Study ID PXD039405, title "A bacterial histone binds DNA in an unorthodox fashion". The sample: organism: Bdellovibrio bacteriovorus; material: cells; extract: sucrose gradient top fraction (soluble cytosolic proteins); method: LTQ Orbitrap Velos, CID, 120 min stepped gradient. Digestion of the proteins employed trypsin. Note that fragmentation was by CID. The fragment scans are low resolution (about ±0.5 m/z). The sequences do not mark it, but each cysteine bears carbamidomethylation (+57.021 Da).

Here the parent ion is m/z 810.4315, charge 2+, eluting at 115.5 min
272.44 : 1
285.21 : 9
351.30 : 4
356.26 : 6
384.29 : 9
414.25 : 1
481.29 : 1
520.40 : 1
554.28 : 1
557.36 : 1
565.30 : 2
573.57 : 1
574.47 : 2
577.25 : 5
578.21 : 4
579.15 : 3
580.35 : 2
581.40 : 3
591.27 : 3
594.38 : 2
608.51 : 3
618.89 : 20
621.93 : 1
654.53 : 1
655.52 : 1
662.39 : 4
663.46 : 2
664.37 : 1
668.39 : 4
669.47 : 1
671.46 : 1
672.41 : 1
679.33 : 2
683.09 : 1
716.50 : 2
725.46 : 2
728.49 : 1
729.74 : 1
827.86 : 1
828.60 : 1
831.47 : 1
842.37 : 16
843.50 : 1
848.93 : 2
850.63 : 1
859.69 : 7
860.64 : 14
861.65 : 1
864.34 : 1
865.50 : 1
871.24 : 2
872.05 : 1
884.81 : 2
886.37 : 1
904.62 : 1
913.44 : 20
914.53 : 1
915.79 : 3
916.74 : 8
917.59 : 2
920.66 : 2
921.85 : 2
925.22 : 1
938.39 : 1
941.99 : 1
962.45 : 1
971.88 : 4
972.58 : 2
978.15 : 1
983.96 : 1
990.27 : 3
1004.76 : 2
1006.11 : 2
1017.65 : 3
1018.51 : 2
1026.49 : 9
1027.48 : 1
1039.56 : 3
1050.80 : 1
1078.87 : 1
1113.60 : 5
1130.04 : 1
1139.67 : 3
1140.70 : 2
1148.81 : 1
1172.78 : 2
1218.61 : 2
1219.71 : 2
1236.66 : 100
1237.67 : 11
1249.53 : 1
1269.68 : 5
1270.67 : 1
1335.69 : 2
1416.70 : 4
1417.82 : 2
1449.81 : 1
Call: AVNVPLLANM(+15.99)TEFGK
Reliability: 99%
Monoisotopic mass: 1618.8389 Da; Mass error: +5.9 ppm; Protein's organism: Bdellovibrio bacteriovorus; Residues the ladder does not order: A1-V2, N9-M10, T11-E12, G14-K15
Peak labels: b3 = 285.21; y3 = 351.30; a4 = 356.26; b4 = 384.29; b6-NH3 = 577.25; y5 = 581.40; y11^2 = 618.89; y12^2 = 668.39; y13-H2O^2 = 716.50; y13^2 = 725.46; y7 = 842.37; y7+i = 843.50; y8 = 913.44; y8+i = 914.53; y9 = 1026.49; y9+i = 1027.48; b10 = 1039.56; y10 = 1139.67; y11-H2O = 1218.61; y11-H2O+i = 1219.71; y11 = 1236.66; y11+i = 1237.67; b12 = 1269.68; b12+i = 1270.67; y12 = 1335.69; b13 = 1416.70; b13+i = 1417.82